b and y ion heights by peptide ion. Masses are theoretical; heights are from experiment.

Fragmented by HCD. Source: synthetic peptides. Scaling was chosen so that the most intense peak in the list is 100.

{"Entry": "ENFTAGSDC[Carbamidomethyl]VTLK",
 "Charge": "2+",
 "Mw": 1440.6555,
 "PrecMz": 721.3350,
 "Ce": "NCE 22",
 "moz": [147.113, 244.093, 260.197, 361.245, 391.161, 460.313, 475.734, 492.209, 526.258, 563.246, 599.792, 620.267, 620.344, 656.814, 707.299, 735.371, 822.403, 879.424, 950.461, 982.357, 1051.509, 1081.426, 1182.473, 1198.577, 1295.557],
 "ab": [8, 28, 6, 15, 20, 2, 1, 11, 7, 12, 15, 2, 5, 2, 1, 13, 16, 100, 56, 1, 39, 1, 1, 14, 1],
 "ann": ["y1", "b2", "y2", "y3", "b3", "y4", "y9²⁺", "b4", "y10²⁺", "b5", "y11²⁺", "b6", "y5", "y12²⁺", "b7", "y6", "y7", "y8", "y9", "b9", "y10", "b10", "b11", "y11", "b12"]}

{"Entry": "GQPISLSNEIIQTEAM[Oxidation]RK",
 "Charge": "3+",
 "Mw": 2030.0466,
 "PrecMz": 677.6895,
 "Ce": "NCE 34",
 "moz": [147.113, 186.087, 283.140, 303.214, 440.221, 450.249, 496.763, 521.286, 553.305, 617.827, 650.329, 674.848, 718.364, 751.377, 774.906, 797.415, 818.422, 874.964, 879.435, 923.491, 992.519, 1105.603, 1152.626, 1234.646, 1348.689, 1435.721, 1635.837],
 "ab": [37, 100, 77, 9, 6, 7, 7, 23, 11, 4, 25, 9, 30, 54, 16, 7, 97, 15, 68, 37, 55, 24, 6, 9, 7, 10, 6],
 "ann": ["y1", "b2", "b3", "y2", "y7²⁺", "y3", "y8²⁺", "y4", "y9²⁺", "y10²⁺", "y5", "y11²⁺", "y12²⁺", "y6", "y13²⁺", "b8", "y14²⁺", "y15²⁺", "y7", "y16²⁺", "y8", "y9", "b11", "y10", "y11", "y12", "y14"]}

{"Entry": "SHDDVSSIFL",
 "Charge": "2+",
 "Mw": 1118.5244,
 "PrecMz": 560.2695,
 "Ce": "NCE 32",
 "moz": [132.102, 225.098, 279.170, 340.125, 455.152, 554.221, 641.253, 728.285, 841.369],
 "ab": [65, 16, 100, 7, 25, 53, 26, 57, 56],
 "ann": ["y1", "b2", "y2", "b3", "b4", "b5", "b6", "b7", "b8"]}

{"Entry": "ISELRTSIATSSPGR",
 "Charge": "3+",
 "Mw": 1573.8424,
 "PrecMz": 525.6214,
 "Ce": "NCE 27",
 "moz": [165.100, 175.119, 201.123, 208.616, 232.140, 252.132, 300.179, 302.656, 329.193, 330.166, 338.175, 350.703, 394.219, 394.717, 416.225, 443.250, 450.761, 486.280, 503.257, 536.803, 566.807, 580.320, 599.351, 604.305, 623.349, 675.342, 687.870, 700.399, 700.873, 731.386, 787.431, 788.426, 875.458, 900.515, 971.552, 976.506, 1072.600, 1159.632],
 "ab": [3, 2, 15, 1, 1, 1, 1, 7, 20, 1, 2, 1, 9, 3, 23, 1, 4, 5, 43, 3, 4, 1, 2, 41, 16, 26, 48, 2, 1, 100, 17, 7, 1, 13, 10, 1, 1, 1],
 "ann": ["y3²⁺", "y1", "b2", "y4²⁺", "y2", "y5²⁺", "b5²⁺", "y6²⁺", "y3", "b3", "y7²⁺", "b6²⁺", "b7²⁺", "y8²⁺", "y4", "b4", "b8²⁺", "b9²⁺", "y5", "b10²⁺", "y11²⁺", "b11²⁺", "b5", "y6", "y12²⁺", "y7", "y13²⁺", "b6", "b14²⁺", "y14²⁺", "b7", "y8", "y9", "b8", "b9", "y10", "b10", "b11"]}

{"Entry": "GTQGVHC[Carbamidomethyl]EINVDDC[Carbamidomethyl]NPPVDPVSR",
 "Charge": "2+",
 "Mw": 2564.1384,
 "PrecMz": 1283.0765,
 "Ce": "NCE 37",
 "moz": [159.076, 175.119, 262.151, 287.135, 344.156, 361.219, 443.225, 458.272, 573.299, 580.284, 713.307, 740.314, 769.420, 866.473, 869.357, 980.516, 982.441, 1061.968, 1096.484, 1140.547, 1195.552, 1255.574, 1310.579, 1370.600, 1425.606, 1469.669, 1583.712, 1696.796, 1699.680, 1825.839, 1985.869],
 "ab": [1, 6, 3, 1, 4, 1, 2, 100, 3, 8, 1, 4, 5, 17, 6, 2, 3, 1, 3, 5, 2, 4, 1, 3, 1, 1, 3, 1, 1, 1, 1],
 "ann": ["b2", "y1", "y2", "b3", "b4", "y3", "b5", "y4", "y5", "b6", "b13²⁺", "b7", "y7", "y8", "b8", "y9", "b9", "y18²⁺", "b10", "y10", "b11", "y11", "b12", "y12", "b13", "y13", "y14", "y15", "b15", "y16", "y17"]}

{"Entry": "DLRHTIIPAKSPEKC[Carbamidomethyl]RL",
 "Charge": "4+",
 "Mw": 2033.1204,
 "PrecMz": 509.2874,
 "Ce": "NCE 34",
 "moz": [132.102, 229.118, 261.643, 288.203, 312.167, 368.709, 385.219, 395.885, 401.716, 425.251, 445.232, 448.234, 471.275, 509.279, 509.296, 522.278, 544.798, 576.329, 593.324, 623.326, 649.866, 736.410, 802.424, 849.494, 889.456, 1017.551, 1088.588],
 "ab": [20, 6, 4, 5, 26, 18, 7, 18, 12, 6, 8, 4, 5, 58, 58, 13, 14, 9, 100, 17, 16, 23, 29, 4, 20, 7, 4],
 "ann": ["y1", "b2", "b4²⁺", "y2", "b5²⁺", "b6²⁺", "b3", "y10³⁺", "y6²⁺", "b7²⁺", "y7²⁺", "y3", "y12³⁺", "y8²⁺", "b9²⁺", "b4", "y9²⁺", "y4", "y10²⁺", "b5", "y11²⁺", "b6", "y6", "b7", "y7", "y8", "y9"]}

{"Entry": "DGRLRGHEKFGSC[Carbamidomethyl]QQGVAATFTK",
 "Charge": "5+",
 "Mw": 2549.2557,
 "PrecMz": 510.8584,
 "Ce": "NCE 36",
 "moz": [147.113, 248.160, 248.642, 284.160, 299.675, 319.679, 350.525, 395.229, 396.715, 399.548, 418.555, 442.241, 447.565, 461.236, 496.277, 500.909, 525.284, 525.783, 543.595, 543.940, 567.314, 586.281, 586.954, 598.818, 605.289, 627.329, 632.640, 638.351, 670.845, 737.419, 750.860, 751.359, 794.441, 814.889, 815.406, 907.429],
 "ab": [37, 46, 3, 2, 1, 3, 3, 30, 8, 2, 4, 3, 9, 12, 42, 30, 9, 3, 59, 53, 47, 14, 4, 5, 23, 7, 5, 100, 5, 7, 5, 4, 9, 5, 5, 4],
 "ann": ["y1", "y2", "y4²⁺", "y5²⁺", "b5²⁺", "y6²⁺", "b9³⁺", "y3", "b7²⁺", "b10³⁺", "b11³⁺", "b4", "b12³⁺", "b8²⁺", "y4", "b13³⁺", "b9²⁺", "y10²⁺", "b14³⁺", "y15³⁺", "y5", "b15³⁺", "y16³⁺", "b10²⁺", "b16³⁺", "b11²⁺", "y17³⁺", "y6", "b12²⁺", "y7", "b13²⁺", "y14²⁺", "y8", "b14²⁺", "y15²⁺", "b16²⁺"]}

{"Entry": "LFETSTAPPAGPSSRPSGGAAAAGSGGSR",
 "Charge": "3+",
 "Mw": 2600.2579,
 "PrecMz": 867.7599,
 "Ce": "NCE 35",
 "moz": [175.119, 261.160, 376.194, 390.202, 463.226, 491.250, 520.247, 551.765, 591.284, 629.816, 662.322, 673.332, 733.359, 750.367, 750.378, 765.374, 793.885, 804.396, 829.404, 861.417, 877.930, 918.439, 926.456, 961.975, 1005.471, 1012.499, 1056.015, 1102.524, 1106.539, 1171.060],
 "ab": [6, 13, 2, 4, 1, 2, 3, 1, 3, 1, 2, 2, 3, 3, 3, 4, 11, 1, 8, 1, 21, 25, 100, 21, 1, 13, 11, 15, 8, 5],
 "ann": ["y1", "b2", "y4", "b3", "y5", "b4", "y6", "y14²⁺", "y7", "y15²⁺", "y8", "y16²⁺", "y9", "b7", "b15²⁺", "y18²⁺", "y19²⁺", "y10", "y20²⁺", "y11", "y21²⁺", "y12", "y22²⁺", "y23²⁺", "y13", "y24²⁺", "y25²⁺", "y14", "y26²⁺", "y27²⁺"]}